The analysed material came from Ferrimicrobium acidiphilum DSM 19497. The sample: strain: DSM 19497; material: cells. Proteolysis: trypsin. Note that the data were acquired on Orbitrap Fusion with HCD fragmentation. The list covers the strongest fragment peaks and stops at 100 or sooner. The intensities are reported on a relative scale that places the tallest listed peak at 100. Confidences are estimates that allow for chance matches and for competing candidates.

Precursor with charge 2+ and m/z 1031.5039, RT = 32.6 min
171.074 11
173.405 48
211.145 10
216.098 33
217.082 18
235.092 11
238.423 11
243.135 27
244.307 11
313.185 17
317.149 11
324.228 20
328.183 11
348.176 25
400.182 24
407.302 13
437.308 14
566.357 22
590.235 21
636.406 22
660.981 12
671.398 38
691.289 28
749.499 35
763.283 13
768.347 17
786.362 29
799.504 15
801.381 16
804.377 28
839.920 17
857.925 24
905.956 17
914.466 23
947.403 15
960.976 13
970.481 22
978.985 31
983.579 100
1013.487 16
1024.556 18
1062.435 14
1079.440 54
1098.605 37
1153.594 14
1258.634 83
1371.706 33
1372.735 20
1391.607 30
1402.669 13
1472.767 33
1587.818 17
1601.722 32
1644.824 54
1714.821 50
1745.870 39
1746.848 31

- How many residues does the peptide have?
  A total of 19 residues.

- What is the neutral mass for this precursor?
  2060.993 Da. Working: subtract the proton mass 1.00728 from the m/z, then multiply by 2.

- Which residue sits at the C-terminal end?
  Serine (S)

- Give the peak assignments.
  235.092 is y2 +ES | 348.176 is y3 +L | 671.398 is y6 +PII | 799.504 is y7 +K | 983.579 is y9 +PS | 1098.605 is y10 +D | 1258.634 is y11 +C[+57.0215] | 1371.706 is y12 +L | 1472.767 is y13 +T | 1587.818 is y14 +D | 1644.824 is y15 +G | 1745.870 is y16 +T | 216.098 is b2 +NT | 317.149 is b3 +T | 590.235 is b6 +TGD | 691.289 is b7 +T | 804.377 is b8 +L | 1079.440 is b10 +C[+57.0215]D | 1391.607 is b13 +PSK | 1601.722 is b15 +PI | 801.381 is b15^2 | 1714.821 is b16 +I | 857.925 is b16^2 | 914.466 is b17^2 +L | 978.985 is b18^2 +E | 217.082 is y2-18 | 400.182 is b4-18 | 786.362 is b8-18 | 905.956 is b17-17^2 | 970.481 is b18-17^2 | 211.145 is int. PI | 243.135 is int. LE | 313.185 is int. PSK | 324.228 is int. PII | 566.357 is int. PIILE | 636.406 is int. PSKPII

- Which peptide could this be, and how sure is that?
  NTTTGDTLC[+57.0215]DPSKPIILES, firm